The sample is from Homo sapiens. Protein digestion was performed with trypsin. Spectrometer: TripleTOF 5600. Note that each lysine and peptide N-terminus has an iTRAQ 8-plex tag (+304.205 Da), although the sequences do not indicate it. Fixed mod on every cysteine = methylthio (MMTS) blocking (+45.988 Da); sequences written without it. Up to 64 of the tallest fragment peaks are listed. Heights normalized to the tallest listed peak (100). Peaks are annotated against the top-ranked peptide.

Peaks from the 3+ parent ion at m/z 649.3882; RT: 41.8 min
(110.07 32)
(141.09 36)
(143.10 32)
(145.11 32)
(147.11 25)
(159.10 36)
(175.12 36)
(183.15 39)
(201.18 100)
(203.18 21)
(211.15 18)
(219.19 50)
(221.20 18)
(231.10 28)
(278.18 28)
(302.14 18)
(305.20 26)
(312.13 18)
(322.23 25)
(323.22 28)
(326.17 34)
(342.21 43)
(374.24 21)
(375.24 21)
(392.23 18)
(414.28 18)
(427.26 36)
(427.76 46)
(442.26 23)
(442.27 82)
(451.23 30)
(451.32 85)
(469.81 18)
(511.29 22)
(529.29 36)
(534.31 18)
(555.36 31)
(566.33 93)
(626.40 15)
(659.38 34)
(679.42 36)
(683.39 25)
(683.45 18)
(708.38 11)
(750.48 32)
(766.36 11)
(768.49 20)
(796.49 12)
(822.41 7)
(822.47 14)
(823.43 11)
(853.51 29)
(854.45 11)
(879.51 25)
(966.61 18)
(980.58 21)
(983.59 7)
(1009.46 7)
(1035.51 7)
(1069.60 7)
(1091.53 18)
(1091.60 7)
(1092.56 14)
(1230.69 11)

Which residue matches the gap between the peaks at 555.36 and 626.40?
The interval measures 71.04 and matches alanine (A), residue mass 71.04.

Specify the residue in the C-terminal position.
Lysine [K].

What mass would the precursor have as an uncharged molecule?
Neutral mass: 1945.143 Da; formula: (m/z − 1.00728) × 3.

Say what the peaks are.
451.32: y1 +K
566.33: y2 +D
679.42: y3 +I
750.48: y4 +A
879.51: y5 +E
980.58: y6 +T
442.27: b1 +H
555.36: b2 +L
278.18: b2(2+)
626.40: b3 +A
342.21: b4(2+) +G
796.49: b5 +L
853.51: b6 +G
427.26: b6(2+)
966.61: b7 +L
414.28: a1
110.07: immonium H

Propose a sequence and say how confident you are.
HLAGLGLTEAIDK
Confidence: confident, 99%

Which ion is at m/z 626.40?
m/z 626.40 is due to b3, that is, the first 3 residues (HLA), charge 1+.

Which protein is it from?
Serpin H1 (SERPINH1, P50454), residues 320 to 332.

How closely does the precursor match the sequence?
The calculated m/z is 649.3892, so the error is -1.5 ppm.